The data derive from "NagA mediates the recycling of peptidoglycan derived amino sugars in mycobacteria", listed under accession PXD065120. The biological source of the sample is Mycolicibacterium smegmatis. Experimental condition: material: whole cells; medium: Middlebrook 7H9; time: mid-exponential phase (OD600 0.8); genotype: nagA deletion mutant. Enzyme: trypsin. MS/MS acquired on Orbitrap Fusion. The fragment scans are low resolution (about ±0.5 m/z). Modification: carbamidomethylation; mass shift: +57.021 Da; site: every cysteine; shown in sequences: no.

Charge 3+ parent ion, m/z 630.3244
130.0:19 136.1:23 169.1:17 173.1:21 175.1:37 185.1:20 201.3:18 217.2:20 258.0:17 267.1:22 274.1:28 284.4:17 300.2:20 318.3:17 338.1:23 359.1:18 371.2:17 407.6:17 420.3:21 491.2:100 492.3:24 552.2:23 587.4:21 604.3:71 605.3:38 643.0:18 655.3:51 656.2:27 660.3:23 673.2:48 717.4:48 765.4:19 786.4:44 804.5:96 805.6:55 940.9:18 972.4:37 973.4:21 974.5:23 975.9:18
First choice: EHATSFIEGISLLANMR 99%
Modified residues: none | Molecular formula: C82H133N23O26S | Calculated mass: 1887.9513 Da | Precursor error: +0.0 ppm | Matched intensity: 63% | Backbone bonds with an ion: 12 of 16 | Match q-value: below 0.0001 | Precursor neutral mass: 1887.951 Da | Residues whose order the peaks leave open: E1-H2, T4-F6, N15-M16
Assigned peaks: 491.2 [y4]; 804.5 [y7]; 604.3 [y5]; 805.6 [y7 M+1]; 655.3 [b6-H2O]; 717.4 [y6]; 673.2 [b6]; 786.4 [b7]; 175.1 [y1]; 972.4 [b9]; 656.2 [b6-H2O M+1]; 492.3 [y4 M+1]; 974.5 [y9]; 552.2 [y10^2+]; 338.1 [b3]; 267.1 [b2]; 420.3 [y3]; 973.4 [b9 M+1]